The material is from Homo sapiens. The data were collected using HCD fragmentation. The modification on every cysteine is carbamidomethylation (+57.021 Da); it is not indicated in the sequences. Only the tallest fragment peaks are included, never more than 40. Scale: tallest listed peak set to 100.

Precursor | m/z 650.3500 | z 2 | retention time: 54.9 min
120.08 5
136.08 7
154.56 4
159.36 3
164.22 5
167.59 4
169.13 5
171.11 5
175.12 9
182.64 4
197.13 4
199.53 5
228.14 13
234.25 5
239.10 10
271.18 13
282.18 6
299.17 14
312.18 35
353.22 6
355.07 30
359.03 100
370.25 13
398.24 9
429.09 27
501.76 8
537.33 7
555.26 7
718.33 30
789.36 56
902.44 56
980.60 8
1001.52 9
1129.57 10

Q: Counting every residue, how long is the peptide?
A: The peptide has 12 residues.

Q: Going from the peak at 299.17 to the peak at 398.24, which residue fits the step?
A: A residue mass of 99.07, that of valine (V), matches the observed gap of 99.07.

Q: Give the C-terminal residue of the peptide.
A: Residue: arginine (R).

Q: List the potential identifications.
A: GLGAVLAYQDHR, probability 0.99

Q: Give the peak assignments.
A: 902.44 -> y7 | 789.36 -> y6 | 312.18 -> y2 | 718.33 -> y5 | 299.17 -> b4 | 271.18 -> a4 | 228.14 -> b3 | 370.25 -> a5 | 1129.57 -> y10 | 1001.52 -> y8 | 175.12 -> y1 | 398.24 -> b5 | 555.26 -> y4 | 136.08 -> imm Y | 171.11 -> b2

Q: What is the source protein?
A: Sulfite oxidase, mitochondrial (SUOX, P51687), residues 63 to 74.